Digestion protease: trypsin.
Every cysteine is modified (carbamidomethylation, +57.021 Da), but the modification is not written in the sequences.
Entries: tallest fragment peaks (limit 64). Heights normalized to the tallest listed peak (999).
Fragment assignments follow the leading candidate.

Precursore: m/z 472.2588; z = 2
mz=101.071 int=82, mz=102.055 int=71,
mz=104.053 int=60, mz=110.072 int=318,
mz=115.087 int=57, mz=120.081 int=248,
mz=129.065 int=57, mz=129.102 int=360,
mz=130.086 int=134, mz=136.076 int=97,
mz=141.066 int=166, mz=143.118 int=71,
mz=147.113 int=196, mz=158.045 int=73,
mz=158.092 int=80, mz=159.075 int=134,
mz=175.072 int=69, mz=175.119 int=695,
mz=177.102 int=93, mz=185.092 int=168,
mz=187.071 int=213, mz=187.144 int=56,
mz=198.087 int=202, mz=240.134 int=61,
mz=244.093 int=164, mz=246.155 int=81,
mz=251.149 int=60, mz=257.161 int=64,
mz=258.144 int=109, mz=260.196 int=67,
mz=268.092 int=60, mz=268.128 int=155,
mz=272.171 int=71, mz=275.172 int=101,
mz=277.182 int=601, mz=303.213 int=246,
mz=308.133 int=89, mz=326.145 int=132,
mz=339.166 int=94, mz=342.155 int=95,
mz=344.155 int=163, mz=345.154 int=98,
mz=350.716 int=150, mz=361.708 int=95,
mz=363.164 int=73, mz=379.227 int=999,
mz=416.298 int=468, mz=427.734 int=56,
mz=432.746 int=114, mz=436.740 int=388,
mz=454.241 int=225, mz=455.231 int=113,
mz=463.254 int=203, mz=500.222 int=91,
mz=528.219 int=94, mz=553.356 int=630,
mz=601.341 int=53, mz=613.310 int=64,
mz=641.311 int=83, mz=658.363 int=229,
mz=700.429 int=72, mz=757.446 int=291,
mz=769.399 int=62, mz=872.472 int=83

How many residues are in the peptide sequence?
8 residues.

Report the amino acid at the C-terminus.
R = arginine.

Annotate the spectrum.
y1 +R 175.12; y2 +K 303.21; y3 +L 416.30; y4 +H 553.36; y4(2+) 277.18; y5 +F 700.43; y5(2+) 350.72; y6 +G 757.45; y6(2+) 379.23; y7 +D 872.47; y7(2+) 436.74; b2 +AD 187.07; b3 +G 244.09; b5 +FH 528.22; b7 +LK 769.40; y1-NH3 158.09; y7-H2O(2+) 427.73; a2 159.08; a5 500.22; precursor-H2O(2+) 463.25; HL internal 251.15; GFH internal 342.16; imm H 110.07; imm F 120.08

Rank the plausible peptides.
ADGFHLKR, 99%

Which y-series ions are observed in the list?
y1, y2, y3, y4, y5, y6 and y7.

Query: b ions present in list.
b2, b3, b5 and b7.

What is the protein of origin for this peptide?
Cytochrome c oxidase subunit 7A2-like, mitochondrial (Cox7a2l, Q61387), residues 69 to 76.